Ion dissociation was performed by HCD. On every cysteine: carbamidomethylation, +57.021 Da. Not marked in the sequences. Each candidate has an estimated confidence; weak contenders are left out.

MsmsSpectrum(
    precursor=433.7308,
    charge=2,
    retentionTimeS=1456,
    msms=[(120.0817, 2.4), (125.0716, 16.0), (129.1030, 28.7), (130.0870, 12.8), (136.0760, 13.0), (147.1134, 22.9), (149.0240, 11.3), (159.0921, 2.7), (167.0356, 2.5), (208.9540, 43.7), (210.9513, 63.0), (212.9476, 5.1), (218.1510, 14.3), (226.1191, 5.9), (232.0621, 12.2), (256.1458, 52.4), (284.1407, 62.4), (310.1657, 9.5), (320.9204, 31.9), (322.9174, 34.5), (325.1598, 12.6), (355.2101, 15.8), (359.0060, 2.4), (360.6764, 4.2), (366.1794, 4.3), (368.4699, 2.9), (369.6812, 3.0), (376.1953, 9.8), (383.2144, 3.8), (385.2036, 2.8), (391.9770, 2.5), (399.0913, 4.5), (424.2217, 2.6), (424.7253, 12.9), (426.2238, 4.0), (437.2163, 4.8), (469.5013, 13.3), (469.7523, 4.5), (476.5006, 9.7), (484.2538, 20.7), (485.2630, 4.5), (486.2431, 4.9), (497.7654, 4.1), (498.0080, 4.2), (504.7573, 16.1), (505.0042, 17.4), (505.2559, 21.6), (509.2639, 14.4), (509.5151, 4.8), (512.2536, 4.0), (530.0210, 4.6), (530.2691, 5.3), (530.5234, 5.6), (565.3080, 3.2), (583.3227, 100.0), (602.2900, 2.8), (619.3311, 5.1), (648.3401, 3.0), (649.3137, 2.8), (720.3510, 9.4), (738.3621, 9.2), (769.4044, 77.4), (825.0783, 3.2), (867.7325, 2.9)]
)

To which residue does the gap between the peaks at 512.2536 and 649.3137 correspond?
Spacing 137.0601 -> histidine (H), residue mass 137.0589.

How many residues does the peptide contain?
Residues: 7.

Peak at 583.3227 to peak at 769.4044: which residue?
Taking the difference yields 186.0817, in agreement with tryptophan (W), residue mass 186.0793.

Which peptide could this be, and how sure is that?
PWVQ[+0.9840]HAK, 99%

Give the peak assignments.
{"y1-H2O": 129.1030, "y1-NH3": 130.0870, "y1": 147.1134, "imm. W": 159.0921, "y2": 218.1510, "a2": 256.1458, "b2": 284.1407, "b5++": 325.1598, "y3": 355.2101, "b6++": 360.6764, "internal-VQ[+0.9840]H": 366.1794, "y6++": 385.2036, "precursor-H2O++": 424.7253, "internal-VQ[+0.9840]HA": 437.2163, "y4": 484.2538, "b4": 512.2536, "y5": 583.3227, "b5": 649.3137, "b6": 720.3510, "y6": 769.4044}

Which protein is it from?
Baculoviral IAP repeat-containing protein 3 (BIRC3, Q13489), residues 308 to 314.